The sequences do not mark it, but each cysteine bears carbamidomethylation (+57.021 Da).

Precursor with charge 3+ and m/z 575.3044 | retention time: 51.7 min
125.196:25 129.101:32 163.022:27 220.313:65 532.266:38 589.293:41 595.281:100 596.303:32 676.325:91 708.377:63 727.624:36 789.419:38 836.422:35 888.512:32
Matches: {"HIESQIQVLSGGEQAK": "probable, 90%"}
Mods: none
Molecular formula: C73H122N22O26
Calculated mass: 1722.8901 Da
Mass error: +0.8 ppm
Intensity explained: 67%
Backbone bonds with an ion: 7 of 15
Source protein: ABC transporter, ATP-binding protein (SP_0770, A0A0H2UPF2)
Explained peaks:
| m/z | ion |
|---|---|
| 595.28 | b_5 |
| 676.33 | y_7 |
| 708.38 | b_6 |
| 589.29 | y_6 |
| 789.42 | y_8 |
| 532.27 | y_5 |
| 836.42 | b_7 |
| 129.10 | y_1-H2O |

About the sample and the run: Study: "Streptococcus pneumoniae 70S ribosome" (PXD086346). Sample from Streptococcus pneumoniae TIGR4. Conditions of this sample: strain: TIGR4; material: purified 70S ribosome; extract: in-gel trypsin digest, three gel slices. Digestion was done with trypsin. Instrument | Q Exactive HF.